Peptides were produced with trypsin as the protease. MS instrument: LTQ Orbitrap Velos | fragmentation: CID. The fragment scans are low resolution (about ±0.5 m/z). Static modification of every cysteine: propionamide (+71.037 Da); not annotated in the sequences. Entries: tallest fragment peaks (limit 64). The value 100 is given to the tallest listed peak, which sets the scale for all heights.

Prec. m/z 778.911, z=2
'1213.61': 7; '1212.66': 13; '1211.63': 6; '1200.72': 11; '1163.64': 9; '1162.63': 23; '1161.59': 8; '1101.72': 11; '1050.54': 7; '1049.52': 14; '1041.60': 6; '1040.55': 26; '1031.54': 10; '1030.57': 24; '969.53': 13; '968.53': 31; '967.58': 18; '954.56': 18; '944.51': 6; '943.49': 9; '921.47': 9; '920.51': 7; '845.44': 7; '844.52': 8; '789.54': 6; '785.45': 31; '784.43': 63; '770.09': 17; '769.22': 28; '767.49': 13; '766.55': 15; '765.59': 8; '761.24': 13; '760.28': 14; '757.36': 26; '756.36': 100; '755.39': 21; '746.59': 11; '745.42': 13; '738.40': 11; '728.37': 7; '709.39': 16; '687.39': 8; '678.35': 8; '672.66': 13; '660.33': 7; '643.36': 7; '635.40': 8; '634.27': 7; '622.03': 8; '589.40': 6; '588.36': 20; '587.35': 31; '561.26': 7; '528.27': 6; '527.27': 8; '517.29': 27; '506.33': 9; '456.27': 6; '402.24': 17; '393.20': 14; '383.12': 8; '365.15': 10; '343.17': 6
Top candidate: VLNEM[Oxidation]GIPGIDVQR
Probability correct: 99%
Chemical formula: C66H113N19O22S
Theoretical neutral mass: 1555.8028 Da
Explained intensity: 41%
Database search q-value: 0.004
Precursor neutral mass: 1555.807 Da
Stretches of unproven order: V1-E4, G9-I10, V12-R14
Fragment matches:
mz,ion
402.24,y3
456.27,b4
517.29,y4
643.36,b6-17
660.33,b6
687.39,y6
745.42,a7
755.39,b7-18
756.36,b7-17
757.36,b7-17+i
784.43,y7
785.45,y7+i
954.56,y9
1040.55,b10
1041.60,b10+i
1101.72,y10